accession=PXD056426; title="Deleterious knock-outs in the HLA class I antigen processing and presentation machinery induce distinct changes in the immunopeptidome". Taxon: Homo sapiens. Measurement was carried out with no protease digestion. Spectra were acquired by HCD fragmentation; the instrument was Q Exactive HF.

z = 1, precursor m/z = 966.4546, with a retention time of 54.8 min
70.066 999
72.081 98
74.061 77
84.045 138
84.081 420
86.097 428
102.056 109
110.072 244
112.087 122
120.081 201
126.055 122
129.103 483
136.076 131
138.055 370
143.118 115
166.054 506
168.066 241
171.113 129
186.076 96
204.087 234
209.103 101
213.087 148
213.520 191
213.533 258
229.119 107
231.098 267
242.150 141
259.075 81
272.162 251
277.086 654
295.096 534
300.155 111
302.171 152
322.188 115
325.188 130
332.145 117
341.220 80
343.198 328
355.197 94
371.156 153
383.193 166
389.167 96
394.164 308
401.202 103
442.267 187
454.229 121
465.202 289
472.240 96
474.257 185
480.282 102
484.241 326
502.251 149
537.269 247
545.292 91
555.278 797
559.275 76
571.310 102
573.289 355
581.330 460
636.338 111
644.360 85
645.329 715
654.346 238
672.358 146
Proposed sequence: TETGLAVEM[+15.9949] (85%); or TETGIAVEM[+15.9949] (15%)
These differ only by I and L, which have the same mass.
Precursor error: +10.1 ppm
Cleavages seen: 7 of 8
Order taken from the database: T1-E2
Annotated peaks (top candidate): immonium V 72.081; a1 74.061; immonium E-H2O 84.045; immonium L/I 86.097; immonium E 102.056; y1 166.054; b2 231.098; internal GLA 242.150; internal TGL 272.162; y2-H2O 277.086; y2 295.096; internal AVE 300.155; b3 332.145; internal GLAV 341.220; internal TGLA 343.198; b4-H2O 371.156; b4 389.167; y3 394.164; y4-CH4SO 401.202; y4 465.202; a5 474.257; b5-H2O 484.241; b5 502.251; a6 545.292; b6-H2O 555.278; y6-CH4SO 571.310; b6 573.289; a7 644.360; b7-H2O 654.346; b7 672.358